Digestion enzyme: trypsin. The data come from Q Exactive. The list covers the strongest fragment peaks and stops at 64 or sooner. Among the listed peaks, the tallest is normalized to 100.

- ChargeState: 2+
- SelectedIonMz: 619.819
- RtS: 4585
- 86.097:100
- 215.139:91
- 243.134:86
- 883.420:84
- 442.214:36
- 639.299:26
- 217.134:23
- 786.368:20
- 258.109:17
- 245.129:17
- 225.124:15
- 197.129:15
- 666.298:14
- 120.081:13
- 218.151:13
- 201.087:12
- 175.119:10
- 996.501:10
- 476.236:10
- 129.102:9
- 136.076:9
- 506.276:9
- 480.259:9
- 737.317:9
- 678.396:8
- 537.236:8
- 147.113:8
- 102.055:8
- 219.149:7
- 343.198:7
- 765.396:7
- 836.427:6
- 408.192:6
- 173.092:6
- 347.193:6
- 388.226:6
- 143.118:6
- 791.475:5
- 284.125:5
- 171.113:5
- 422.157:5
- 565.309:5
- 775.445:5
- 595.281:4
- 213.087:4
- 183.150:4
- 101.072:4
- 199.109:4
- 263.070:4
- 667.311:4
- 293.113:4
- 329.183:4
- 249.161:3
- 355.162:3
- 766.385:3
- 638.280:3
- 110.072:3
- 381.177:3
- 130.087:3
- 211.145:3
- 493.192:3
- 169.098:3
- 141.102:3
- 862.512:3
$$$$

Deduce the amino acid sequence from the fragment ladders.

Neutral mass 1237.623 Da (precursor m/z 619.819, 2+).

y series, read from the C-terminus, beginning at water plus a proton (19.018):
y1 147.113: +128.095 = K
y2 218.151: +71.038 = A
y3 347.193: +129.042 = E
y4 476.236: +129.043 = E
y5 639.299: +163.063 = Y
y6 786.368: +147.069 = F
y7 883.420: +97.052 = P
y8 996.501: +113.081 = L/I
Last y ion to whole peptide (MH+): 242.13 = a mass that would fit E + L/I, or K + N

Partial sequence: [242.13 Da]LPFYEEAK. Mass does not tell L from I, so L stands for either.

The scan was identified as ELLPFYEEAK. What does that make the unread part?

The gap of 242.13 is EL, calculated 242.127.
Peptide mass: 1237.623 Da (calculated).

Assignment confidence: 99%
Fragment ions: [(147.113, "y1"), (218.151, "y2"), (347.193, "y3"), (476.236, "y4"), (639.299, "y5"), (786.368, "y6"), (883.420, "y7"), (442.214, "y7++"), (996.501, "y8"), (243.134, "b2"), (129.102, "y1-H2O"), (130.087, "y1-NH3"), (329.183, "y3-H2O"), (225.124, "b2-H2O"), (102.055, "a1"), (215.139, "a2"), (183.150, "internal LP-CO"), (211.145, "internal LP"), (217.134, "internal PF-CO"), (245.129, "internal PF"), (293.113, "internal YE"), (408.192, "internal PFY"), (422.157, "internal YEE"), (493.192, "internal YEEA"), (537.236, "internal PFYE"), (737.317, "internal PFYEEA"), (86.097, "imm L/I"), (120.081, "imm F"), (136.076, "imm Y")]
Likely co-fragmented peptide: AEGLPAPDAAQAVADAYAR, 3+, precursor 619.64. Ions: y1 175.119, b2 201.087, b3 258.109, y4 480.259, y5 595.281, y8 836.427